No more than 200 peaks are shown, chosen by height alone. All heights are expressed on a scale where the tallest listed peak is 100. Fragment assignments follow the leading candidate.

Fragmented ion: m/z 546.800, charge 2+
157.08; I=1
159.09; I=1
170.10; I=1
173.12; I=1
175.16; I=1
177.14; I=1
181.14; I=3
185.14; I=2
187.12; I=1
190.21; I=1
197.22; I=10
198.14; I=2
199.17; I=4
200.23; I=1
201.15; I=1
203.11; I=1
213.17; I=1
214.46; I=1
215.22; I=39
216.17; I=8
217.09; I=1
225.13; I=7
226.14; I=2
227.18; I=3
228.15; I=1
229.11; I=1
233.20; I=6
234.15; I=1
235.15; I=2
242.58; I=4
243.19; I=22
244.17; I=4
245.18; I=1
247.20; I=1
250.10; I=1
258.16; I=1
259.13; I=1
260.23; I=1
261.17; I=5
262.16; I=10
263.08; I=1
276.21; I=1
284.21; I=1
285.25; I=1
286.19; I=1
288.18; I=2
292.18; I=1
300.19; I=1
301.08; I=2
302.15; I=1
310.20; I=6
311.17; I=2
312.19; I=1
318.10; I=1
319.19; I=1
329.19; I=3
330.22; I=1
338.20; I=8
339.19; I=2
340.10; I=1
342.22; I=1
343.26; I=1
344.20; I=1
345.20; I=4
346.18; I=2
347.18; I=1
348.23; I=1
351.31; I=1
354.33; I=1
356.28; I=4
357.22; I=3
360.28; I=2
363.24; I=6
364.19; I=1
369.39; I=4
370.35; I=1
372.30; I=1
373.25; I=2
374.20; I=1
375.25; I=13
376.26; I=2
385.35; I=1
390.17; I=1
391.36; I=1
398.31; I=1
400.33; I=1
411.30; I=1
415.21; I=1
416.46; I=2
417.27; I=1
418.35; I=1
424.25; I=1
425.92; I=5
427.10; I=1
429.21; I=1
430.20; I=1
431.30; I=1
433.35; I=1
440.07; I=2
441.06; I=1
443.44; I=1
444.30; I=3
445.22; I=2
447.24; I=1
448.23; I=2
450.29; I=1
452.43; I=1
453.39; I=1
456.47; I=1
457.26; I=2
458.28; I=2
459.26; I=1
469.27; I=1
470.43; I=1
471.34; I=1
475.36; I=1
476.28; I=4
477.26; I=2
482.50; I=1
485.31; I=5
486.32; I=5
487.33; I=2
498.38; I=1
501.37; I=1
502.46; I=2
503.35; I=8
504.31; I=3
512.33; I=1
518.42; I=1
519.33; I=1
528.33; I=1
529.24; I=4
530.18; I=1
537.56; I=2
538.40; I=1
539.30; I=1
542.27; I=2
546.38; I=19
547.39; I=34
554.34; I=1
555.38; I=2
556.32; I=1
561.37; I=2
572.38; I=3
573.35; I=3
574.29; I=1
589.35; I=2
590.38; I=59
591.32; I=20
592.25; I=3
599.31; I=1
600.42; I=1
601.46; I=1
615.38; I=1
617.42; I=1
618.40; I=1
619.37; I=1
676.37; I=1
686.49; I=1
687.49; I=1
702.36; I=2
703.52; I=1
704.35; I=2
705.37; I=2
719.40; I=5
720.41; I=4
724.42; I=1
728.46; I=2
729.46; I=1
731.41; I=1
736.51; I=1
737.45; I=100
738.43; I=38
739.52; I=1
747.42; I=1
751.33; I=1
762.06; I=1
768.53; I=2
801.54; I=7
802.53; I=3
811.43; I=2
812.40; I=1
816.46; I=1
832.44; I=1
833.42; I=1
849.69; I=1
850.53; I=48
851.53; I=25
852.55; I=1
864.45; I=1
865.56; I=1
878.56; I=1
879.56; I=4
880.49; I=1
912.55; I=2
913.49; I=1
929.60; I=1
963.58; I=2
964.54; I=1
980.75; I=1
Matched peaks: 215.22 a2, 225.13 b2-H2O, 243.19 b2, 262.16 y2, 338.20 b3-H2O, 356.28 b3, 369.39 y6++, 375.25 y3, 376.26 y3 iso1, 425.92 y7++, 503.35 y4 or b4, 590.38 y5, 591.32 y5 iso1, 719.40 y6-H2O, 737.45 y6, 738.43 y6 iso1, 850.53 y7, 851.53 y7 iso1
Top hit: ELIFSQLDK - confident, 99%
Formula: C50H81N11O16
Bonds covered: 5 of 8
Neutral mass: 1091.585 Da
Order not shown by the fragments: E1-L2, S5-Q6, D8-K9

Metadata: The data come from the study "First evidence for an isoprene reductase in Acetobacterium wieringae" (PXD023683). Sample conditions: organism: enrichment culture (Acetobacterium wieringae and Comamonas sp.); material: cells; medium: H2/bicarbonate minimal medium; treatment: isoprene; time: 10 days. The sample was digested using trypsin. Data were collected with HCD fragmentation on Orbitrap Fusion Lumos. Fragment m/z values are accurate only to about 0.5.